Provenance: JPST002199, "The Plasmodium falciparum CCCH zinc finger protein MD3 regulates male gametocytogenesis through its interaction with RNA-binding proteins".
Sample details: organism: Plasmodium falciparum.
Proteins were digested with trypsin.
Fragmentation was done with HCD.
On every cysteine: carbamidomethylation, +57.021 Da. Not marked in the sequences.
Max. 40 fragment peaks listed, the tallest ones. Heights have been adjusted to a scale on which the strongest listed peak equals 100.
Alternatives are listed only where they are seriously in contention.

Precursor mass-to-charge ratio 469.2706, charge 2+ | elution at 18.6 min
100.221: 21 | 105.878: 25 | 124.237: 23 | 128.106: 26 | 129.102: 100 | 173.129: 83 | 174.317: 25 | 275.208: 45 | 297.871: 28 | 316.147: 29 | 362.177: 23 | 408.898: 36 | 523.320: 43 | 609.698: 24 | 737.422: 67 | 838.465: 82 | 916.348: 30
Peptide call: VTDVFTKK
Certainty: 99%
Formula: C43H72N10O13; Mass error: -1.5 ppm; Share of listed intensity explained: 63%; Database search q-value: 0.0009; Measured neutral mass: 936.527 Da; Order not shown by the fragments: F5-T6
Peak identities:
100.221: 21 = unknown | 105.878: 25 = unknown | 124.237: 23 = unknown | 128.106: 26 = unknown | 129.102: 100 = y1-H2O | 173.129: 83 = a2 | 174.317: 25 = unknown | 275.208: 45 = y2 | 297.871: 28 = unknown | 316.147: 29 = b3 | 362.177: 23 = unknown | 408.898: 36 = unknown | 523.320: 43 = y4 | 609.698: 24 = unknown | 737.422: 67 = y6 | 838.465: 82 = y7 | 916.348: 30 = unknown